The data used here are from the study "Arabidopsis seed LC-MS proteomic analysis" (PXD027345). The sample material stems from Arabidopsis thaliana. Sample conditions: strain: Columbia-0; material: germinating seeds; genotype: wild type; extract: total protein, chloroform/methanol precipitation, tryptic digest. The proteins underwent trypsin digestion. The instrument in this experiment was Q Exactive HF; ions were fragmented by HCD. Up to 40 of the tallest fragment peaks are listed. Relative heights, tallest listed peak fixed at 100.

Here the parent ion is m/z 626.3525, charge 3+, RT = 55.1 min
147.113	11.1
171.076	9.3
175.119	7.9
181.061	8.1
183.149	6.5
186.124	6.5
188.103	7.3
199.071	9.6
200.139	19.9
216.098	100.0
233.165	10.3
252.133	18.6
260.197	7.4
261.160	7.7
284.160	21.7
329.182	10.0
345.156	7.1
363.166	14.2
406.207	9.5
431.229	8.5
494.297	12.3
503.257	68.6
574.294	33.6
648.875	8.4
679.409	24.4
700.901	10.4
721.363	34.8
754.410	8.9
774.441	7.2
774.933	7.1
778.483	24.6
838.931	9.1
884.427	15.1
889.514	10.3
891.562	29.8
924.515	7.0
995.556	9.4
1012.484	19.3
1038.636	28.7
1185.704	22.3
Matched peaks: 147.11 (y1 +K), 260.20 (y2 +L), 494.30 (y4 +YA), 774.93 (y12(2+)), 216.10 (b2 +TN), 329.18 (b3 +I), 199.07 (b2-NH3), 188.10 (a2), 345.16 (internal FSQ-H2O), 363.17 (internal FSQ)
Suggested sequence: TNIFSQFFLVK[Carboxymethyl]YALK
ID confidence: 35%
Precursor neutral mass: 1876.036 Da